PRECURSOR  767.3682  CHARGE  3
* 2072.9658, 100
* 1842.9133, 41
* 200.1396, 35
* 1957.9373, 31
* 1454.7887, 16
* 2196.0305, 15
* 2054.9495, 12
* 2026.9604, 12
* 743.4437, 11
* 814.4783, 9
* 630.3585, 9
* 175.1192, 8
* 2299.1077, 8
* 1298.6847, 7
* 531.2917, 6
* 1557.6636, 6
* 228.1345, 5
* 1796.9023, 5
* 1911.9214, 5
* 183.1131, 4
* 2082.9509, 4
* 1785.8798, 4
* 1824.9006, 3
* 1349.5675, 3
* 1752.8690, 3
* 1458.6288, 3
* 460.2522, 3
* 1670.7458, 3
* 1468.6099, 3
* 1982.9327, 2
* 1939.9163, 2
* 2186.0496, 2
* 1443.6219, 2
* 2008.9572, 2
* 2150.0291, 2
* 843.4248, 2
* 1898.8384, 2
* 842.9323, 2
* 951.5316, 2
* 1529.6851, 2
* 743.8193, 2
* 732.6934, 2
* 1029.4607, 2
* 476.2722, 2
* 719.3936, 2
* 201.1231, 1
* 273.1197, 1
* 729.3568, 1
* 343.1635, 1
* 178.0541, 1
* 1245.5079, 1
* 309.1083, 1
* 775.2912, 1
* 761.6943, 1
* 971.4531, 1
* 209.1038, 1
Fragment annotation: 2072.9658 y19, 1842.9133 y17, 200.1396 a2, 1957.9373 y18, 1454.7887 y13, 2054.9495 y19-H2O, 743.4437 y7, 814.4783 y8, 630.3585 y6, 175.1192 y1, 1298.6847 y12, 531.2917 y5, 1557.6636 b14, 228.1345 b2, 1785.8798 y16, 1824.9006 y17-H2O, 1349.5675 b12, 460.2522 y4, 1670.7458 b15, 1468.6099 b13-H2O, 1939.9163 y18-H2O, 2186.0496 y20, 842.9323 y15²⁺, 951.5316 y9, 743.8193 b13²⁺, 476.2722 y9²⁺, 273.1197 y2-NH3, 729.3568 y20³⁺, 343.1635 b3, 1245.5079 b11-NH3, 761.6943 precursor-NH3³⁺, 209.1038 internal HA
Rank 1: NIDDGTS[Formyl]DRPYSHALVAGIDR 80%; or NIDDGT[Formyl]SDRPYSHALVAGIDR 5%
The fragments leave the site open.
Protein: Large ribosomal subunit protein eL27 (Rpl27, P61358); Position in protein: 28-48

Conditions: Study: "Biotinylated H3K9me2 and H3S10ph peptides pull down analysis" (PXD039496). The biological source of the sample is Mus musculus. Sample details: strain: EGFP-SSC cell line; material: spermatogonial stem cell lysate; treatment: H3K9me2 peptide bait; time: 48 h differentiation co-culture; extract: biotin-streptavidin peptide pull-down, on-bead digest. Digest: trypsin. Instrument | Orbitrap Fusion Lumos. These are deconvoluted peaks, so an ion of higher charge, the precursor included, can appear at its 1+ m/z.